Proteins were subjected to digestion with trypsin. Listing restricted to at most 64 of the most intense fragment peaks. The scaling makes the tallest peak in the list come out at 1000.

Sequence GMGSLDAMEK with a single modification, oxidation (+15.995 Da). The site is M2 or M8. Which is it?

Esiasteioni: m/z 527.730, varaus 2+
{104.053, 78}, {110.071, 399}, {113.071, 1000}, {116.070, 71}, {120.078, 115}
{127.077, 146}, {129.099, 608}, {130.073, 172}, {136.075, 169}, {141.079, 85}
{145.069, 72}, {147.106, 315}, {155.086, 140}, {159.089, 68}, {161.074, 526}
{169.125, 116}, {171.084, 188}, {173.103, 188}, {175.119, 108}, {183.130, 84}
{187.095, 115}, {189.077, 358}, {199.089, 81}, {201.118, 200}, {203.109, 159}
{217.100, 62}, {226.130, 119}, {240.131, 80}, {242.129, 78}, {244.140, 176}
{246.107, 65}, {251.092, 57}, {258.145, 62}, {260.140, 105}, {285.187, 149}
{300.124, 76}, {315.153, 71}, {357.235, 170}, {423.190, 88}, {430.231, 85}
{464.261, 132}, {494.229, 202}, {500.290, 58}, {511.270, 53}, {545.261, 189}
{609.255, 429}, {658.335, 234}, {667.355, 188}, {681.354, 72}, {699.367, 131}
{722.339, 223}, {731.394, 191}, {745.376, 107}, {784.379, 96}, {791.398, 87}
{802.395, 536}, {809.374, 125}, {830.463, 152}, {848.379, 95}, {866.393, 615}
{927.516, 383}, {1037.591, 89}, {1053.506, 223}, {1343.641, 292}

M8 bears the modification, and the peptide is GMGSLDAM(ox)EK. Localization to M8 is in line with y5 at 609.255, y6 at 722.339 and y8 at 866.393; localization to M2 is not.

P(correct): 99%
Fragment annotation:
* 423.19 = y3
* 494.23 = y4
* 609.26 = y5
* 722.34 = y6
* 809.37 = y7
* 866.39 = y8
* 258.15 = y2-H2O
* 430.23 = y4-CH4SO
* 545.26 = y5-CH4SO
* 745.38 = y7-CH4SO
* 802.40 = y8-CH4SO
* 848.38 = y8-H2O
* 161.07 = a2
* 104.05 = imm. M